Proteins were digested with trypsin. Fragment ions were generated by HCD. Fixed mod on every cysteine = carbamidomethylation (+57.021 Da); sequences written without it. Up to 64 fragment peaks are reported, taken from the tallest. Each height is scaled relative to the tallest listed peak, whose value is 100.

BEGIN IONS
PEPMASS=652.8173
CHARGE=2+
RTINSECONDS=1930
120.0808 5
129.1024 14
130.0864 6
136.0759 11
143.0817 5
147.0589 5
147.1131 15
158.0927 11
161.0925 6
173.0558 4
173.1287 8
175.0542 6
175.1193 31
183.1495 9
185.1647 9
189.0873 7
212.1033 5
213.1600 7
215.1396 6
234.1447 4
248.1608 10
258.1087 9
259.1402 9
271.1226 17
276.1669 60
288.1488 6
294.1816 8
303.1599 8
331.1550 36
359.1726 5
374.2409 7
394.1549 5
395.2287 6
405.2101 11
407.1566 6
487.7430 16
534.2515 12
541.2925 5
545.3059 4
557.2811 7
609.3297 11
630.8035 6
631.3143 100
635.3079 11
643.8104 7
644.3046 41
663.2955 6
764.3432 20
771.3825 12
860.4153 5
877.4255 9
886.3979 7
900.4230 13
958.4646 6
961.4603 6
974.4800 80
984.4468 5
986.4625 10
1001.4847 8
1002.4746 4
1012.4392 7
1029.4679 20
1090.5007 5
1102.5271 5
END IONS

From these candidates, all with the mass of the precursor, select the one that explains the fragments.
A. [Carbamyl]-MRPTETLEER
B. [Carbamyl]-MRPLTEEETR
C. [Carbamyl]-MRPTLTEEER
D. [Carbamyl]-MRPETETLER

Best fit: B
Looking at matched b and y ions, we get 7 for A, 15 for B, 8 for C and 7 for D.

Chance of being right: 99%
Fragment matches:
y8 974.4800
y2 276.1669
parent-NH3++ 644.3046
b2 331.1550
y1 175.1193
b8 1029.4679
y6 764.3432
y8++ 487.7430
b7 900.4230
y4 534.2515
b6 771.3825
y3 405.2101
y1-NH3 158.0927
y2-NH3 259.1402
y7 877.4255
a2 303.1599
parent-H2O++ 643.8104
y9-NH3++ 557.2811
b8-NH3 1012.4392
b1 175.0542
y5 663.2955
int(LT) 215.1396
a1 147.0589
b4 541.2925